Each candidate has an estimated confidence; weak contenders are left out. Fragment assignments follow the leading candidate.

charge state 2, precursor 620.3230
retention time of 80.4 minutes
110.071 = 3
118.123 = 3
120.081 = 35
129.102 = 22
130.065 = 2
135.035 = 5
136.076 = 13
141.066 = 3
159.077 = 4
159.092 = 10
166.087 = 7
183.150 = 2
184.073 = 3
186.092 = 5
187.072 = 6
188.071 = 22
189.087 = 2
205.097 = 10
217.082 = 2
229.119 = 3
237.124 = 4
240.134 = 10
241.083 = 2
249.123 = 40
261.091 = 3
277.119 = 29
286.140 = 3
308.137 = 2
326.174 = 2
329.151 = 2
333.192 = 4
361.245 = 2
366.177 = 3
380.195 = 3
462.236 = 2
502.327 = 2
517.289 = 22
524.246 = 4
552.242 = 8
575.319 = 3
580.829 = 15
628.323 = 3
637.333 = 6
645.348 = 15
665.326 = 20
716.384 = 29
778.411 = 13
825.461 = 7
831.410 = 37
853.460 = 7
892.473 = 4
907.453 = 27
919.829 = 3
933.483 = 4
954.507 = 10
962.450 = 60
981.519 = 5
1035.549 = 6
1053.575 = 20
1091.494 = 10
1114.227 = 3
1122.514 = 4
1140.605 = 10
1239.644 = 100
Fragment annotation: 1239.644 precursor, 907.453 b_8, 665.326 b_6, 1053.575 y_8, 778.411 b_7, 954.507 y_7, 205.097 y_1, 159.092 Imm-W, 552.242 b_5, 825.461 y_6, 637.333 a_6, 1035.549 b_9, 187.072 b_2, 333.192 y_2, 159.077 a_2, 524.246 a_5, 286.140 b_3, 110.071 Imm-H, 575.319 y_4, 366.177 internal VEH, 380.195 internal EHL, 462.236 y_3
Top hit: GEVEHLIEKW, confident
Protein: Tudor domain-containing protein 3 (TDRD3, Q9H7E2); Location: 59-68; Species: Homo sapiens; Observed mass: 1238.631 Da; Order taken from the database: G1-E2
Probably co-isolated: FEMDAQGRVW, 2+, precursor 619.79. Ions: 277.119 b_2, 517.289 y_4, 645.348 y_5, 716.384 y_6, 831.410 y_7, 962.450 y_8, 1091.494 y_9

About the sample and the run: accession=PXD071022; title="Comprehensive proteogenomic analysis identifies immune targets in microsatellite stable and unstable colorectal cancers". Sample: Homo sapiens. Sample conditions: material: primary tumor tissue (sigmoid colon); clinical group: colon adenocarcinoma; extract: HLA class I peptides (W6/32 immunoprecipitation). No digest: the peptides were measured without adding a protease. For these measurements the instrument was Orbitrap Ascend.